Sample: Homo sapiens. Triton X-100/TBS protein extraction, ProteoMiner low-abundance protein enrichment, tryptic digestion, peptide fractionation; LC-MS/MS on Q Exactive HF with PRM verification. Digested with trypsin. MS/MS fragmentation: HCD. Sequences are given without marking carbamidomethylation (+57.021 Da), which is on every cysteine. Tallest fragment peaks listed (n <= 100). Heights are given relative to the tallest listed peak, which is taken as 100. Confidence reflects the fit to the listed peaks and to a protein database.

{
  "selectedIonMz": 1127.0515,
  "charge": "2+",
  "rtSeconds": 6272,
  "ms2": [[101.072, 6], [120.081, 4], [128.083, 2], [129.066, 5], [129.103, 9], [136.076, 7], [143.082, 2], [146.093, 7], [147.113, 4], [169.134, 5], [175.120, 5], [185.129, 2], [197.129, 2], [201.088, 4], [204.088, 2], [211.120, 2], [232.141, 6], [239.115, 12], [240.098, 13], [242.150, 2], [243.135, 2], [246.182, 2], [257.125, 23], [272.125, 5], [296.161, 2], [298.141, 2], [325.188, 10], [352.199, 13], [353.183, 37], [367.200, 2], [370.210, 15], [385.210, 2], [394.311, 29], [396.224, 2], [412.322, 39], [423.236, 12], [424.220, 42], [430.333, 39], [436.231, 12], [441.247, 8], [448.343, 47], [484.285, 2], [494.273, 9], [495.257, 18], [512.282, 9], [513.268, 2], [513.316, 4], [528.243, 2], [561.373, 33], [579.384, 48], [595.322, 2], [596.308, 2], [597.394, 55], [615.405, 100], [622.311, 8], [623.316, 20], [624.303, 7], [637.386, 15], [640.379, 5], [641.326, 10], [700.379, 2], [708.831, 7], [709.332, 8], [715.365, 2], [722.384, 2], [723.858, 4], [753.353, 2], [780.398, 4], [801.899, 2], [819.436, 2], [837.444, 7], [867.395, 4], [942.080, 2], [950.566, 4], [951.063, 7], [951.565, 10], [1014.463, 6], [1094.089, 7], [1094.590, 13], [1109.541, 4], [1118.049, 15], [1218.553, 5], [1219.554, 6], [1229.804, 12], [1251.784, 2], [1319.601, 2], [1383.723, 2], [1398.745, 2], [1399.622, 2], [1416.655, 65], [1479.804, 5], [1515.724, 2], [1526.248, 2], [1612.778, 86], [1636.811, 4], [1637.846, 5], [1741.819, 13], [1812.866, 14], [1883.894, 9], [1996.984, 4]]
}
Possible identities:
1. QQLAAEPVPTGFFNMWGFGR - 0.99
PTMs: none; Elemental formula: C105H149N27O27S; Precursor mass error: +2.1 ppm; Neutral mass: 2252.088 Da
Peak assignments: 175.12 -> y1; 232.14 -> y2; 436.23 -> y4; 622.31 -> y5; 753.35 -> y6; 867.40 -> y7; 1014.46 -> y8; 1218.55 -> y10; 1319.60 -> y11; 1416.66 -> y12; 708.83 -> y12++; 1515.72 -> y13; 1612.78 -> y14; 1741.82 -> y15; 1812.87 -> y16; 1883.89 -> y17; 1996.98 -> y18; 257.13 -> b2; 370.21 -> b3; 441.25 -> b4; 512.28 -> b5; 641.33 -> b6; 837.44 -> b8; 1399.62 -> y12-NH3; 239.12 -> b2-H2O; 240.10 -> b2-NH3; 352.20 -> b3-H2O; 353.18 -> b3-NH3; 423.24 -> b4-H2O; 424.22 -> b4-NH3; 494.27 -> b5-H2O; 495.26 -> b5-NH3; 623.32 -> b6-H2O; 624.30 -> b6-NH3; 819.44 -> b8-H2O; 101.07 -> a1; 484.29 -> a5; 1118.05 -> precursor-H2O++; 143.08 -> int AA; 169.13 -> int PV-CO; 185.13 -> int LA; 197.13 -> int PV; 201.09 -> int AE; 242.15 -> int QL; 272.13 -> int AAE; 298.14 -> int AEP; 385.21 -> int LAAE; 120.08 -> F immonium; 709.33 -> y12++ isotope; 1219.55 -> y10 isotope